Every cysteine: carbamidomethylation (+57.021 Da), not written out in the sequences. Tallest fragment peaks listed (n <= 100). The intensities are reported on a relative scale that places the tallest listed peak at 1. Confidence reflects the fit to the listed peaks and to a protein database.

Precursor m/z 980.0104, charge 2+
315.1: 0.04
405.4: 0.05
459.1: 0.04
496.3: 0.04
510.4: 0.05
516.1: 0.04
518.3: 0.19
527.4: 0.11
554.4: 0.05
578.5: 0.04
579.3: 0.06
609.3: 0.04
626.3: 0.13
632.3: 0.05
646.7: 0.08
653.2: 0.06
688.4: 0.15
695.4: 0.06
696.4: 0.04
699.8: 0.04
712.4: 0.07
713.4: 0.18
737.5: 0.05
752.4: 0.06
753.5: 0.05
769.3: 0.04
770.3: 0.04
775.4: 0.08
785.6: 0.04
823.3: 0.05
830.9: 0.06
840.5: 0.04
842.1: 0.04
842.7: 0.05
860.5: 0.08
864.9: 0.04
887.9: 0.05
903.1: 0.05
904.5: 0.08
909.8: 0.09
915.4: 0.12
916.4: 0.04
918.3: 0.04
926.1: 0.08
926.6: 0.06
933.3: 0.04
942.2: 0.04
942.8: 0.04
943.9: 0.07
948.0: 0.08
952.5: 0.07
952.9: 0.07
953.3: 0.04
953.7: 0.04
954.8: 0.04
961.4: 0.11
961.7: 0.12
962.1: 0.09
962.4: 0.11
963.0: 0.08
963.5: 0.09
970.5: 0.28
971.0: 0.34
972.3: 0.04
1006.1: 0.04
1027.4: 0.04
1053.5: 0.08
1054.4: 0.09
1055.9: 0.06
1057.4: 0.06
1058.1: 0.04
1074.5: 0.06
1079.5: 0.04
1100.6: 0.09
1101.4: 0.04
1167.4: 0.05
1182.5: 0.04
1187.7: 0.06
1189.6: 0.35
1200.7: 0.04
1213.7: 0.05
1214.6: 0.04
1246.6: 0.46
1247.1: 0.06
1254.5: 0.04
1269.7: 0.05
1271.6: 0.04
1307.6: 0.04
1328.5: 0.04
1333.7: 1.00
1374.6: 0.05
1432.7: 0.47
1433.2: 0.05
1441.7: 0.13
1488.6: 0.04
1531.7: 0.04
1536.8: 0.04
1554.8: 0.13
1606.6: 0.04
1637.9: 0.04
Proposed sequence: LNSLVVSGPEGM[Oxidation]AGILTER
Est. probability: 0.99
Also possible: none
Theoretical neutral mass: 1958.0143 Da; Error: -4.1 ppm; Matched intensity: 50%; Backbone bonds with an ion: 12 of 18; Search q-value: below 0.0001; Neutral mass: 1958.006 Da
Peak identities: 315.1 -> b(3), 510.4 -> b(5)-NH3, 518.3 -> y(4), 527.4 -> b(5), 609.3 -> b(6)-NH3, 626.3 -> b(6), 688.4 -> y(6), 695.4 -> b(7)-H2O, 713.4 -> b(7), 752.4 -> b(8)-H2O, 963.5 -> y(9), 971.0 -> precursor-H2O++, 1053.5 -> b(11), 1074.5 -> y(10)-H2O, 1182.5 -> b(12)-H2O, 1189.6 -> y(11), 1200.7 -> b(12), 1246.6 -> y(12), 1254.5 -> b(13)-NH3, 1271.6 -> b(13), 1333.7 -> y(13), 1432.7 -> y(14), 1441.7 -> b(15), 1531.7 -> y(15), 1536.8 -> b(16)-H2O, 1554.8 -> b(16), 1637.9 -> b(17)-H2O

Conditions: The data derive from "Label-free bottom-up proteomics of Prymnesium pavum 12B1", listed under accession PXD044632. This one is from Prymnesium parvum. Proteins were subjected to digestion with trypsin. The instrument was Orbitrap Fusion, and the fragmentation method was CID. Fragment m/z values are accurate only to about 0.5.